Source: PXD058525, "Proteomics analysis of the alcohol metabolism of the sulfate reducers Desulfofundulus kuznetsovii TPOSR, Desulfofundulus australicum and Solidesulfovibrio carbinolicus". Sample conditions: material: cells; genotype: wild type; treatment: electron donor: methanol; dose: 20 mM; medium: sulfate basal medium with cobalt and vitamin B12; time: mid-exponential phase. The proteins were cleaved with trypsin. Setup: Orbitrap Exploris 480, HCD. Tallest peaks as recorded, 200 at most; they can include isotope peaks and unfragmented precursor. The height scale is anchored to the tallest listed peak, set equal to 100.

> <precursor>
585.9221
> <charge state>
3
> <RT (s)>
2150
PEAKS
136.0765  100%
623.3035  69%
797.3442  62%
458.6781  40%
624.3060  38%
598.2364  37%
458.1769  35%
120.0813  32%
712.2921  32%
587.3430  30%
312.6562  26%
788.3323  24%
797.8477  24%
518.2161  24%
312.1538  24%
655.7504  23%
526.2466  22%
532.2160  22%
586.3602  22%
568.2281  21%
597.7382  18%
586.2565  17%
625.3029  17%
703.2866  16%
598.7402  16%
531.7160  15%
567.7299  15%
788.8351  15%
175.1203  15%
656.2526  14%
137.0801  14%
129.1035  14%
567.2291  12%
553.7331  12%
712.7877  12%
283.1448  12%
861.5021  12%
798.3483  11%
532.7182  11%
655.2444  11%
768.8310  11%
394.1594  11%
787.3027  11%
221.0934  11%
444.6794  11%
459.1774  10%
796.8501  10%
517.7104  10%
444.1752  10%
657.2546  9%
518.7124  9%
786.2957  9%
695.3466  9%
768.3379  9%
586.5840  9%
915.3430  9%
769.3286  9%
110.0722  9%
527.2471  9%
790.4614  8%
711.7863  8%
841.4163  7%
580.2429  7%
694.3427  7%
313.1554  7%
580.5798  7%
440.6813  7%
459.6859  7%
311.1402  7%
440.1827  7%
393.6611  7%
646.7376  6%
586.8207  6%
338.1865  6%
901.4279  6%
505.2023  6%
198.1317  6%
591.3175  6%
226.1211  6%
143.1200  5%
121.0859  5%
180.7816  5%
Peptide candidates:
* YGIIDGEEFAPGMYR + a potassium ion in place of a proton (+37.956 Da) (site open): strong, 90%
Measured neutral mass: 1754.744 Da
Marked peaks:
175.12,y1
338.19,y2
526.25,y4
623.30,y5
312.15,y5 2+
694.34,y6
841.42,y7
597.74,y10 2+
655.24,y11 2+
711.79,y12 2+
768.34,y13 2+
796.85,y14 2+
221.09,b2
786.30,b7
915.34,b8
646.74,y11-NH3 2+
703.29,y12-NH3 2+
788.33,y14-NH3 2+
580.24,prec-NH3 3+
226.12,internal-APG
120.08,imm F
136.08,imm Y
121.09,imm F isotope
137.08,imm Y isotope
527.25,y4 isotope
580.58,prec-NH3 3+ isotope
624.31,y5 isotope
788.84,y14-NH3 2+ isotope